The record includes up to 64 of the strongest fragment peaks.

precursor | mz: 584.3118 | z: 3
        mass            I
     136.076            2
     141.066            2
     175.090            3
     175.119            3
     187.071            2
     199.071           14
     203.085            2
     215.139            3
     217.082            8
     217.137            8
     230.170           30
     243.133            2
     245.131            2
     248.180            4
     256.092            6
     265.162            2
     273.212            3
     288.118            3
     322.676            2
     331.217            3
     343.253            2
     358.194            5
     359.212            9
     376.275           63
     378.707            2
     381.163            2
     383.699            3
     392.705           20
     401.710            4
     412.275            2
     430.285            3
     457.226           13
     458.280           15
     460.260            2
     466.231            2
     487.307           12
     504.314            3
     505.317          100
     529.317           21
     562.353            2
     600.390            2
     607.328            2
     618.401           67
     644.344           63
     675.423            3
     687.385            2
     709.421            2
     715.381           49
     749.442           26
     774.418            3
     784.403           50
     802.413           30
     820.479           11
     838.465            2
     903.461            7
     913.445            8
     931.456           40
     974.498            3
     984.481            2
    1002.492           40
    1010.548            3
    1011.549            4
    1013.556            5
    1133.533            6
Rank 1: [TMT6plex]-EVADASEAMLEK[TMT6plex]
Reliability: 99%
Calculated mass: 1749.9224 Da | Intensity explained: 87% | Bonds covered: 11 of 11 | Organism: Drosophila melanogaster | Observed mass: 1749.914 Da | Residues whose order the peaks leave open: none
Marked peaks:
ion	m/z
y2	505.317
y3	618.401
b4	644.344
y1	376.275
b6-H2O	784.403
b5	715.381
b8	1002.492
b7	931.456
tag ion	230.170
b6	802.413
y4	749.442
b3	529.317
b2	458.280
int(SE-H2O)	199.071
y2-H2O	487.307
y5	820.479
b1	359.212
b7-H2O	913.445
int(SE)	217.082
int(ML-CO)	217.137
a7	903.461
b9	1133.533
a8	974.498
int(AM-CO)	175.090
a6	774.418
int(ASE)	288.118
a1	331.217
a2	430.285
int(LE-CO)	215.139
y3-H2O	600.390
b8-H2O	984.481
int(AM)	203.085
a5	687.385
int(AD)	187.071
int(LE)	243.133
int(ML)	245.131

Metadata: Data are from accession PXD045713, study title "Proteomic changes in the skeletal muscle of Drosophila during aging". The sample derives from Drosophila melanogaster. The sample: run type: fraction series; strain: w1118; material: thorax (skeletal muscle), male; mixed conditions: age 1 week and 8 weeks; fraction: 1. The protein sample was treated with trypsin for digestion. Instrument: Orbitrap Fusion, HCD.